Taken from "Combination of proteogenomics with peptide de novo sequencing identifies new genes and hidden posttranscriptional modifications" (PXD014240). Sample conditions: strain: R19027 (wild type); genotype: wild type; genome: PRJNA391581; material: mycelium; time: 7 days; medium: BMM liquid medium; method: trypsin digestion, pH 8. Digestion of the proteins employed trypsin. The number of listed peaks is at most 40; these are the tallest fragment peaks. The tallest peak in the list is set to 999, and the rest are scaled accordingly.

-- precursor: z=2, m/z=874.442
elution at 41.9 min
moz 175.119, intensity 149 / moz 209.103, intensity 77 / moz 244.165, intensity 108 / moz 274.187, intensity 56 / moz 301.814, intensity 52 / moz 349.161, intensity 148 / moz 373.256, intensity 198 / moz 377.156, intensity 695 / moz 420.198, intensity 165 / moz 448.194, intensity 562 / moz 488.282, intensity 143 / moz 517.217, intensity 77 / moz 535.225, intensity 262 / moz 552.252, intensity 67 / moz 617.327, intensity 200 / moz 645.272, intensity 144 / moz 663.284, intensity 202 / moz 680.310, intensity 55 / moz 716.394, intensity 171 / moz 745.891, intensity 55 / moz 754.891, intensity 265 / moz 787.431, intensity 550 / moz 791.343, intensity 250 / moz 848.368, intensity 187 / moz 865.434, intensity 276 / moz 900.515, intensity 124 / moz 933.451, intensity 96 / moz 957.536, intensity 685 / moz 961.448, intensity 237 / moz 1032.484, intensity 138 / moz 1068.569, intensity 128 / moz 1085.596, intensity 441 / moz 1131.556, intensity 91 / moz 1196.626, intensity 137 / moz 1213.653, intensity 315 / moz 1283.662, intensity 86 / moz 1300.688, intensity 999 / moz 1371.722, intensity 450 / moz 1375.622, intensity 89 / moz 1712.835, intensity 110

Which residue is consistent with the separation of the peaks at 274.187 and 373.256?
That is a gap of 99.069, so it matches valine (V) (residue mass 99.068).

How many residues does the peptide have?
A total of 16 residues.

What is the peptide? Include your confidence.
1. [-17.0265]-QQHASQQGIAVEDVVR	99%

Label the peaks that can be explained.
175.119	y1 +R
274.187	y2 +V
373.256	y3 +V
488.282	y4 +D
617.327	y5 +E
716.394	y6 +V
787.431	y7 +A
900.515	y8 +I
957.536	y9 +G
1085.596	y10 +Q
1213.653	y11 +Q
1300.688	y12 +S
1371.722	y13 +A
754.891	y14++ +H
377.156	b3 +[-17.0265]-QQH
448.194	b4 +A
535.225	b5 +S
663.284	b6 +Q
791.343	b7 +Q
848.368	b8 +G
961.448	b9 +I
1032.484	b10 +A
1131.556	b11 +V
1375.622	b13 +ED
1068.569	y10-NH3
1196.626	y11-NH3
1283.662	y12-NH3
745.891	y14-H2O++
517.217	b5-H2O
645.272	b6-H2O
349.161	a3
420.198	a4
933.451	a9
865.434	parent-H2O++
209.103	internal HA